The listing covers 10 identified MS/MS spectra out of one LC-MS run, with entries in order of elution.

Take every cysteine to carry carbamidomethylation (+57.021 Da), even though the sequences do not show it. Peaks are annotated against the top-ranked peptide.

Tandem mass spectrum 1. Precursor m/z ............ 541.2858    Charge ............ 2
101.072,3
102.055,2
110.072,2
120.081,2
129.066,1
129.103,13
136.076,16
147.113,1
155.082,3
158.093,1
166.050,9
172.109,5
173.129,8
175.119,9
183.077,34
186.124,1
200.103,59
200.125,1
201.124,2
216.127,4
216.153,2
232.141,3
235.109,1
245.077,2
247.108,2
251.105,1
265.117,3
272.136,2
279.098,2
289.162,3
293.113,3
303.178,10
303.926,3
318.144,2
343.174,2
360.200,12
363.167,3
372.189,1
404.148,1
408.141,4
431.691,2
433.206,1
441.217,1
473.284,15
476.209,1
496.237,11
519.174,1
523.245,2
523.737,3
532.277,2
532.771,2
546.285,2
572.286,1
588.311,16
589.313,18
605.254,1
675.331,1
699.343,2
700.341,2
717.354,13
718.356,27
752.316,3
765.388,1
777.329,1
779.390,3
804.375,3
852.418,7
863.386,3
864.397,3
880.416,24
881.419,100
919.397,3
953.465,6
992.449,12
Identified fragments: y_1 +R 175.119, y_2 +Q 303.178, y_6 765.388, y_7 +S 852.418, y_8 +T 953.465, b_7 779.390, y_1-NH3 158.093, prec-H2O++ 532.277, prec-NH3++ 532.771, Imm-Q 101.072, Imm-F 120.081
ID: KTSSFLDQR
Reliability: 0.90
Also possible: none found
Another precursor seems to contribute: AQYEDIANR, charge 2, m/z 540.26; its peaks: b_2 200.103, y_2 289.162, y_3 360.200, b_3 363.167, y_4 473.284, y_5 588.311, y_6 717.354, y_7 880.416

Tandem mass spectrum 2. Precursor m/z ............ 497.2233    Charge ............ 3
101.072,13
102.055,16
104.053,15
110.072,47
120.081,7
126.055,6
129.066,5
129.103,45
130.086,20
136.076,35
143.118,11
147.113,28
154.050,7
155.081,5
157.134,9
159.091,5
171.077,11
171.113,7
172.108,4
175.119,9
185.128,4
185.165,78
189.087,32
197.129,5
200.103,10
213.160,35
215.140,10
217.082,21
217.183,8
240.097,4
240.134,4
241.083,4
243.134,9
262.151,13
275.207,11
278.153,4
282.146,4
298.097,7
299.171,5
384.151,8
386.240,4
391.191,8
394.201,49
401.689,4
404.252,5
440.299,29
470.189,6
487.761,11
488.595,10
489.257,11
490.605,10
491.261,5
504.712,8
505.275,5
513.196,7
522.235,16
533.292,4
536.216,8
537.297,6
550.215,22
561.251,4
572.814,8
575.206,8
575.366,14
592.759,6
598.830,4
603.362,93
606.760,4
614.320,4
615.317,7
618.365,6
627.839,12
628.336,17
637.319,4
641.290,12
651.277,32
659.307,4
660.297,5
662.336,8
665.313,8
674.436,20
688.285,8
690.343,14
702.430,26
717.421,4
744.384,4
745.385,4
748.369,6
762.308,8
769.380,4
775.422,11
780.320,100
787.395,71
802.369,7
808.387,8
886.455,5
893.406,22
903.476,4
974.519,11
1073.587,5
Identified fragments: y_1 +K 147.113, y_2 +M 278.153, y_5 +NCI 665.313, y_6 +H 802.369, y_6++ 401.689, b_2 +HC 298.097, b_4 +YN 575.206, b_5 +I 688.285, b_8++ +HNC 550.215, b_9++ +I 606.760, y_1-H2O 129.103, y_1-NH3 130.086, a_5 660.297, Imm-M 104.053, Imm-H 110.072, Imm-Y 136.076
ID: HCYNIHNCIMK
Reliability: 0.99
Also possible: none found
Another precursor seems to contribute: VLEEMESR, charge 2, m/z 496.74; its peaks: y_1 175.119, b_2 213.160, y_2 262.151, y_3 391.191, y_4 522.235, y_5 651.277, y_6 780.320, y_7 893.406

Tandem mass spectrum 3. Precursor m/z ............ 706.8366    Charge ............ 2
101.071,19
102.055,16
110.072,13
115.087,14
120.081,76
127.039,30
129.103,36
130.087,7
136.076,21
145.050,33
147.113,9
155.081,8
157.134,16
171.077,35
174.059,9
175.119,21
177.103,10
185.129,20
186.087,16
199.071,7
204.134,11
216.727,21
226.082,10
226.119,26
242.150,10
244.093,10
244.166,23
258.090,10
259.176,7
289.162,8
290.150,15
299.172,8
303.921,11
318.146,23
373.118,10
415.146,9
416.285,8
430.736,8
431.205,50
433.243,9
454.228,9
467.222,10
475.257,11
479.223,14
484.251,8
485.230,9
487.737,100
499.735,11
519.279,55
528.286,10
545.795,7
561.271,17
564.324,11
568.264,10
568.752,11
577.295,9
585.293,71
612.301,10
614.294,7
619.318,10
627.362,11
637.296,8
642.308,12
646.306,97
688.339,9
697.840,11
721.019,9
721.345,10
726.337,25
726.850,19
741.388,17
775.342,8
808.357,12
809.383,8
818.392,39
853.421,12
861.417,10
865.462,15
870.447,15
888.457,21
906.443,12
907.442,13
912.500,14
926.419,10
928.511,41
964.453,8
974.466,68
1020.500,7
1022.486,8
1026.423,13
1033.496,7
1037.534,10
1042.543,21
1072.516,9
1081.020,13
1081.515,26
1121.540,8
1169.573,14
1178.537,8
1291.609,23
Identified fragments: y_1 +K 147.113, y_2 +P 244.166, y_4 +FH 528.286, y_5 +V 627.362, y_8 +DAV 912.500, y_9 +C 1072.516, y_10 +P 1169.573, y_10++ 585.293, y_11++ +N 642.308, b_2 +EN 244.093, y_1-H2O 129.103, y_1-NH3 130.087, b_2-H2O 226.082, a_1 102.055, prec-H2O++ 697.840, Imm-H 110.072, Imm-F 120.081
ID: ENPCDAVVFHPK
Reliability: 0.99
Also possible: none found

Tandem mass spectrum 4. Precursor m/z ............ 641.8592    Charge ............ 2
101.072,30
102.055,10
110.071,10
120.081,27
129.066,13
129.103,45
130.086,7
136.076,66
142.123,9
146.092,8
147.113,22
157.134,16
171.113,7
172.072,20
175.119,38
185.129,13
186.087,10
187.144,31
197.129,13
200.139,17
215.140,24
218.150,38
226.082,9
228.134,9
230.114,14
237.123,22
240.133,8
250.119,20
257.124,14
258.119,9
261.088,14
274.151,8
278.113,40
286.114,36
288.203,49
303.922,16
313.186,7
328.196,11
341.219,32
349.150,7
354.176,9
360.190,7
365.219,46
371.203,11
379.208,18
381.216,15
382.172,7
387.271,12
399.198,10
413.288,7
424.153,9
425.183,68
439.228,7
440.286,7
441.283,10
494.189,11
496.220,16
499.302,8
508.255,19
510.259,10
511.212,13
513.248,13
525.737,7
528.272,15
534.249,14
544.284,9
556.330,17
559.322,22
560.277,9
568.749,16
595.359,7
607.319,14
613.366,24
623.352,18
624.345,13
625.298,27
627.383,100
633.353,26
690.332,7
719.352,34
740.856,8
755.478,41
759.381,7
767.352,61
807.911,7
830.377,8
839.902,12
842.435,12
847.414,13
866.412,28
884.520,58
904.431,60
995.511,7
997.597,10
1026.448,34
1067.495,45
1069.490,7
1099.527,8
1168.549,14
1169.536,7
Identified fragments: y_1 +R 175.119, y_2 +L 288.203, y_5 +PLE 627.383, y_6 +K 755.478, y_7 +E 884.520, y_8 +L 997.597, y_8++ 499.302, y_9++ +N 556.330, b_2 +GN 172.072, b_3 +N 286.114, b_4 +L 399.198, b_9 995.511, b_4-NH3 382.172, b_5-NH3 511.212, a_3 258.119, a_4 371.203, Imm-E 102.055
ID: GNNLEKPLELR
Reliability: 0.99
Also possible: none found
Another precursor seems to contribute: AGQCVCVEGFR, charge 2, m/z 641.79; its peaks: b_2 129.066, b_3 257.124, y_3 379.208, y_4 508.255, y_5 607.319, y_6 767.352, y_8 1026.448

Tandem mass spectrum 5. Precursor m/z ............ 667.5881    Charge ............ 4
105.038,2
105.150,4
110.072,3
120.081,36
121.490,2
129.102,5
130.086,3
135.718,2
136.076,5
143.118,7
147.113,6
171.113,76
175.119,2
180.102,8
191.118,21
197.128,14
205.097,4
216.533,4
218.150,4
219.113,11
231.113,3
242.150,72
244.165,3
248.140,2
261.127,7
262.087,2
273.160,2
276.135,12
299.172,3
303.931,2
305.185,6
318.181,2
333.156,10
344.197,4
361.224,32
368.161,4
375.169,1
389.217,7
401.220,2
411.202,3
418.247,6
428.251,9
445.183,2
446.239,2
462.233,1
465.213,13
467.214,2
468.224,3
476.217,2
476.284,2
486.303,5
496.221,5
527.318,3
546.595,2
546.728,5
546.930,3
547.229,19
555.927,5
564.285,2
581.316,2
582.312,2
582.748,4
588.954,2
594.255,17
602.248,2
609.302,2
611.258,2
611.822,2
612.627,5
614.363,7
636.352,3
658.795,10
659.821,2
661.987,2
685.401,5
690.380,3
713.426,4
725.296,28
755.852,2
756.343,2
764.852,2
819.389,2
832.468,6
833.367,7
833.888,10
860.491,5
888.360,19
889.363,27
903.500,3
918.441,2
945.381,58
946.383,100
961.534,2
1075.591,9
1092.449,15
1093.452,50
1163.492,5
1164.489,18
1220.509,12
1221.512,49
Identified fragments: y_1 +R 175.119, y_4 +PIT 486.303, y_6 +GA 614.363, y_7 +A 685.401, y_8 +F 832.468, y_9 +A 903.500, b_2 +CT 262.087, b_13++ 764.852, b_14+++ +H 555.927, b_15+++ +V 588.954, b_16++ +A 918.441, b_16+++ 612.627, y_6-NH3++ 299.172, b_13-H2O++ 755.852, b_13-NH3++ 756.343, Imm-H 110.072, Imm-F 120.081, Imm-Y 136.076
ID: CTYRPVMEGPHTVHVAFAGAPITR
Reliability: 0.90
Also possible: none found
Another precursor seems to contribute: IGAFGYMECSAK, charge 2, m/z 667.30; its peaks: y_1 147.113, b_2 171.113, y_2 218.150, b_3 242.150, y_3 305.185, b_4 389.217, b_5 446.239, y_4 465.213, y_5 594.255, b_6 609.302, y_6 725.296, y_7 888.360, y_8 945.381, y_9 1092.449, y_10 1163.492, y_11 1220.509

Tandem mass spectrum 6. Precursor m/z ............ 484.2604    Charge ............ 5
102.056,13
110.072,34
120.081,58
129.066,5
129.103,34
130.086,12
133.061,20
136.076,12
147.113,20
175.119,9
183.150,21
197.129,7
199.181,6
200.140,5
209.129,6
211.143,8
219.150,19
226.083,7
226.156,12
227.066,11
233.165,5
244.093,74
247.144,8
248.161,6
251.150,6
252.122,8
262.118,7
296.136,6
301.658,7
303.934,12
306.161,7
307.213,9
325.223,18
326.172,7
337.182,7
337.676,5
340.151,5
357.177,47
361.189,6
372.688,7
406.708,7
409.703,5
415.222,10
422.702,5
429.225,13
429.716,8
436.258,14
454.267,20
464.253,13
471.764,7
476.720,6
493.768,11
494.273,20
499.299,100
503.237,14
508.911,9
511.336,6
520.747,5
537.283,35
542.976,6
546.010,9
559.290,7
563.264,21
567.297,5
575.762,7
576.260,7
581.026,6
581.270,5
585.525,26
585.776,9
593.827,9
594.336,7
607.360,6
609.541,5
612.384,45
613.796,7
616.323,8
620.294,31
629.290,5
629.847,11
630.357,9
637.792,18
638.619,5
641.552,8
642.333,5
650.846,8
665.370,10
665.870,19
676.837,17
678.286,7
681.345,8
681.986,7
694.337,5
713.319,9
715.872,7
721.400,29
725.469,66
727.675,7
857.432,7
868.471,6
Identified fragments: y_1 +K 147.113, y_2 +T 248.161, y_8++ 493.768, y_9++ +S 537.283, y_10++ +L 593.827, y_11++ +N 650.846, b_6 581.270, b_8 +YL 857.432, b_8++ 429.225, b_10++ +LF 559.290, b_11++ +N 616.323, y_1-H2O 129.103, y_1-NH3 130.086, y_11-NH3++ 642.333, y_12-NH3++ 715.872, b_6-H2O 563.264, PDI internal 326.172, Imm-E 102.056, Imm-H 110.072, Imm-F 120.081, Imm-Y 136.076
ID: SKHGGNYLLFNLSEQRPDITK
Reliability: 0.90
Also possible: none found

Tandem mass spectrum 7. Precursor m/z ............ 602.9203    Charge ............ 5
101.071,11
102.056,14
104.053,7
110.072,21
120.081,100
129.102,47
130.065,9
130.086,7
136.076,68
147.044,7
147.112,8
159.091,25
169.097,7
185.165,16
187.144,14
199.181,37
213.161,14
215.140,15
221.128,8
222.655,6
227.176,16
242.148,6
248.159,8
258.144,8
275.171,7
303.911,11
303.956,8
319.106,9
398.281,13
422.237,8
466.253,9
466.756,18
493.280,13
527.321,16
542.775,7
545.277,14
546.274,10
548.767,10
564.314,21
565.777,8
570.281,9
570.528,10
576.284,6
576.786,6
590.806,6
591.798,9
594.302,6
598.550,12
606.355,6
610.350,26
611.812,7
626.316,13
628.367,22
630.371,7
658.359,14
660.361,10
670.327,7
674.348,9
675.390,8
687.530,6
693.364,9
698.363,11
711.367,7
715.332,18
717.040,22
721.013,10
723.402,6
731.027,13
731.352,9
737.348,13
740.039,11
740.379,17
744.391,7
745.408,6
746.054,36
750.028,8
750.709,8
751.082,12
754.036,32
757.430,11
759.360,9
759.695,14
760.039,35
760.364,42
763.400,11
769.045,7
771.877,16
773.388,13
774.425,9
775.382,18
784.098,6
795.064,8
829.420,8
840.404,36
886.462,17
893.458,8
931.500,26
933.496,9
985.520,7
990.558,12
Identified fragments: y_1 +K 147.112, y_2 +T 248.159, y_6 723.402, y_7 +Y 886.462, y_8 +V 985.520, y_8++ 493.280, y_15++ 931.500, y_18+++ +GTE 717.040, y_19+++ +S 746.054, y_20+++ +F 795.064, b_4 398.281, b_5 +E 527.321, b_6 +T 628.367, b_20+++ 763.400, y_1-H2O 129.102, y_1-NH3 130.086, b_2-NH3 169.097, b_6-H2O 610.350, b_7-H2O 757.430, PHVYSF internal 731.352, Imm-Q 101.071, Imm-E 102.056, Imm-H 110.072, Imm-F 120.081, Imm-Y 136.076, Imm-W 159.091
ID: KGVLETFSGTETNKIWPHVYSFLQTK
Reliability: 0.90
Also possible: none found

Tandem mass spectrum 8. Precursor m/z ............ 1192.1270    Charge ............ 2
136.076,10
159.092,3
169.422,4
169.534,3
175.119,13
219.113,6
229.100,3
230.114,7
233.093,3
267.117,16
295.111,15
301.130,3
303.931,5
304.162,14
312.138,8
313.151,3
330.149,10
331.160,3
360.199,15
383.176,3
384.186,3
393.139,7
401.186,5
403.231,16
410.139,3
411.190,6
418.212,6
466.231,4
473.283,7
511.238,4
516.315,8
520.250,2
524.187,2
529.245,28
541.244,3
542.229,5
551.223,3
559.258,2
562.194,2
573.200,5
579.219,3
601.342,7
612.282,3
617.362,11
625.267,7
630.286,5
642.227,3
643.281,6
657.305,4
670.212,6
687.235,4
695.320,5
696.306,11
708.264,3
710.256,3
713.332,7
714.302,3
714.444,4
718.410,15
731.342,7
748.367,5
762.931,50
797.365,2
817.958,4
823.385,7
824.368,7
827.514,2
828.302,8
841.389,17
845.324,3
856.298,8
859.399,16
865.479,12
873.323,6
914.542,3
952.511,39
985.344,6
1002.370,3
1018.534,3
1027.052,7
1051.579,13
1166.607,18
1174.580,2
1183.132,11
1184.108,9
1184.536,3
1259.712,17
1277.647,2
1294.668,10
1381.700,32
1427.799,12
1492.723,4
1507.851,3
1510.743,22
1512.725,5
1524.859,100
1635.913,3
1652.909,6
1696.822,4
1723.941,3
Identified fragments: y_1 +R 175.119, y_3 +GQ 360.199, y_4 +I 473.283, y_5 +Q 601.342, y_7 +LL 827.514, y_8 +S 914.542, y_11 +PTF 1259.712, y_13 +PA 1427.799, y_14 +P 1524.859, y_14++ 762.931, y_15 +Q 1652.909, y_16 +A 1723.941, y_19++ +PMT 1027.052, b_2 +QT 230.114, b_3 +T 331.160, b_5 +PM 559.258, b_7 +TA 731.342, b_8 +Q 859.399, y_15-H2O++ 817.958, y_19-NH3++ 1018.534, b_3-H2O 313.151, b_4-NH3 411.190, b_5-H2O 541.244, b_5-NH3 542.229, b_6-NH3 643.281, b_7-H2O 713.332, b_8-H2O 841.389, prec-H2O++ 1183.132, PM internal 229.100, TPM-H2O internal 312.138, TPM internal 330.149, PMTA internal 401.186, PMTAQ internal 529.245
ID: QTTPMTAQPPAPTFSLLQIGQR
Reliability: 0.99
Also possible: none found

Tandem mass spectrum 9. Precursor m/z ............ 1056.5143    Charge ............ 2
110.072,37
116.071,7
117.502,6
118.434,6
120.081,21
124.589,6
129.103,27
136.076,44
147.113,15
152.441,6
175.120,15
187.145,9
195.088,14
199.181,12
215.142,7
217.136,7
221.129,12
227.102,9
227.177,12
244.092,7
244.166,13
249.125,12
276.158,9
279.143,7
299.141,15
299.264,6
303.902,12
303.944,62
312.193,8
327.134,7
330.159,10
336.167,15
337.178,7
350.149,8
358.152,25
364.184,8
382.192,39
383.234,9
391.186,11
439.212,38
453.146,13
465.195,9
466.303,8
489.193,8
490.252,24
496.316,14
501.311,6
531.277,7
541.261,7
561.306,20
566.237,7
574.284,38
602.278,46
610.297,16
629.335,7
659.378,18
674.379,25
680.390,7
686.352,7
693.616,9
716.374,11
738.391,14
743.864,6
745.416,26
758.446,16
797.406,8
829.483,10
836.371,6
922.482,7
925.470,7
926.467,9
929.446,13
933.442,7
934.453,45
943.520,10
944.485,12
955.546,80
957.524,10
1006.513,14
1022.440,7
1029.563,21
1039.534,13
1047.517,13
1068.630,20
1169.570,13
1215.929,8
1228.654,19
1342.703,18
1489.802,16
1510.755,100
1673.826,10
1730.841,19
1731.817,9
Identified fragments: y_1 +R 175.120, y_8 1006.513, y_9 +Y 1169.570, y_12 +PMI 1510.755, y_13 +Y 1673.826, y_14 +G 1730.841, y_15++ +H 934.453, b_3 +MIH 382.192, b_4 +G 439.212, b_5 +Y 602.278, b_3-H2O 364.184, a_2 217.136, a_5 574.284, prec-H2O++ 1047.517, HGY internal 358.152, Imm-H 110.072, Imm-F 120.081, Imm-Y 136.076
ID: MIHGYPMIYAFALNWER
Reliability: 0.90
Also possible: none found

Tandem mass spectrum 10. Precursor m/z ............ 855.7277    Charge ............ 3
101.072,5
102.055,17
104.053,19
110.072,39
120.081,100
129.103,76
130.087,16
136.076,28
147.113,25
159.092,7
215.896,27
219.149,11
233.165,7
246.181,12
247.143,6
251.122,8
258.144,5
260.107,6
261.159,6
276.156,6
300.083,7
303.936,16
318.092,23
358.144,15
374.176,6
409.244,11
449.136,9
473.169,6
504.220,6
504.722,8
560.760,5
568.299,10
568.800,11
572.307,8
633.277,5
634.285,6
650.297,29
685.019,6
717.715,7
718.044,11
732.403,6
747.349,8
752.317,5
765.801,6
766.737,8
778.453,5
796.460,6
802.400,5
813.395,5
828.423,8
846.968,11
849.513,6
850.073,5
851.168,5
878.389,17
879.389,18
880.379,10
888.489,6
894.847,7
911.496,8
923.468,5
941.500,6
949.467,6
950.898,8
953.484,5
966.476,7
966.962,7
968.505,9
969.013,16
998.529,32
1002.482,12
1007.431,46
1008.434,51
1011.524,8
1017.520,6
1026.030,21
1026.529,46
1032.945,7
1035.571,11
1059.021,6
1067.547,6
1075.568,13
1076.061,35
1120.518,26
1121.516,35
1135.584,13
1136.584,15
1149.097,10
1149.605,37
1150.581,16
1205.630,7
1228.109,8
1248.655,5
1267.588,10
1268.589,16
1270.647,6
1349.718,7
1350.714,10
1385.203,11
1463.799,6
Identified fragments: y_1 +K 147.113, y_2 +E 276.156, y_7 849.513, y_8 +W 1035.571, y_14++ 966.962, y_15++ +A 1002.482, y_16++ +L 1059.021, b_3 +DSD 318.092, b_4 +M 449.136, b_12++ 765.801, b_15++ +WAL 950.898, y_1-H2O 129.103, y_1-NH3 130.087, y_2-H2O 258.144, b_3-H2O 300.083, Imm-E 102.055, Imm-M 104.053, Imm-H 110.072, Imm-Y 136.076, Imm-W 159.092
ID: DSDMLACHNYWHWALYLIEK
Reliability: 0.90
Also possible: none found

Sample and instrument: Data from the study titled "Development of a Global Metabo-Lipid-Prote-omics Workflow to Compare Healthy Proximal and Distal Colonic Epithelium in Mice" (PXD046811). Source organism: Mus musculus. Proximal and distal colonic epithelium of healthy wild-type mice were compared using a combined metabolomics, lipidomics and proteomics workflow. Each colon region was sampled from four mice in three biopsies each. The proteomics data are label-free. Recorded for this sample: genotype: wild type; health: healthy. The proteins were cleaved with trypsin. Instrument: Q Exactive HF-X; fragmentation: HCD.